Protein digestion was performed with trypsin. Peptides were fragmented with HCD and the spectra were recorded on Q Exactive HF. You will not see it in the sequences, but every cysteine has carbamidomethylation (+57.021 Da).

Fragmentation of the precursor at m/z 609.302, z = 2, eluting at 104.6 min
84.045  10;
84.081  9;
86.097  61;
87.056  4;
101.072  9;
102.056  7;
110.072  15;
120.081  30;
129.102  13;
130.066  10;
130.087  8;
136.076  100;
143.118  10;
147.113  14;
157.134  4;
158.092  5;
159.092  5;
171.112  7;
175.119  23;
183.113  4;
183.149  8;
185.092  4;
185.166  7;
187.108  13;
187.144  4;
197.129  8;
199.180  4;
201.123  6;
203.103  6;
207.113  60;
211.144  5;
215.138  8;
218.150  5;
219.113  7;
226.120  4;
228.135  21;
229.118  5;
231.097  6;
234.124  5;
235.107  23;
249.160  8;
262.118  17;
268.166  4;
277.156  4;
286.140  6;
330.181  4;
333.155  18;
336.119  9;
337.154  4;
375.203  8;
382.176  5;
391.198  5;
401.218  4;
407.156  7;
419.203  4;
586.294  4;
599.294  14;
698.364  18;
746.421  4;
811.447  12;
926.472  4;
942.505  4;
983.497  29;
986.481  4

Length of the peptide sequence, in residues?
The peptide has 10 residues.

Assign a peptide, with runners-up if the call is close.
AYGDIVYNFR
Chance of being right: 99%

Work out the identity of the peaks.
y(1) +R: 175.119
y(4) +YNF: 599.294
y(5) +V: 698.364
y(6) +I: 811.447
y(7) +D: 926.472
y(8) +G: 983.497
b(2) +AY: 235.107
b(4) +GD: 407.156
y(1)-NH3: 158.092
y(3)-NH3: 419.203
a(2): 207.113
int DI-CO: 201.123
int DI: 229.118
int NF-CO: 234.124
int NF: 262.118
int GDI: 286.140
int YGD: 336.119
immonium L/I: 86.097
immonium N: 87.056
immonium F: 120.081
immonium Y: 136.076

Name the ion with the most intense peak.
The ion at m/z 136.076 is immonium Y, corresponding to the immonium ion of tyrosine.

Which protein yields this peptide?
D-aspartate oxidase 1 (ddo-1, O45307, Caenorhabditis elegans), residues 103 to 112; it is shared, with other genes numbering 1.

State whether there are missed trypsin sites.
No site was missed.

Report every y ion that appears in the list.
y1, y4, y5, y6, y7 and y8.